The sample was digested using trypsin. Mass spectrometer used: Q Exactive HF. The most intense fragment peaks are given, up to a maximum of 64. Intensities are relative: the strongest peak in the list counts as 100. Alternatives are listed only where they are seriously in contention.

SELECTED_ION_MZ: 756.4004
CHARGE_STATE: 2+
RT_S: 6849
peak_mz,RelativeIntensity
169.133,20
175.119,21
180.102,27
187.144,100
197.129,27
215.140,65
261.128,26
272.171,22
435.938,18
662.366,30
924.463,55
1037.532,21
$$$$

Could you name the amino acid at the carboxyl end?
R, arginine.

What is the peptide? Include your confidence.
TLIM(ox)IFDIYNPR
P(correct): 99%

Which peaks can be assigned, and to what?
175.119,y1
187.144,a2
197.129,b2-H2O
215.140,b2
261.128,int. IM(ox)
272.171,y2
662.366,y5
924.463,y7
1037.532,y8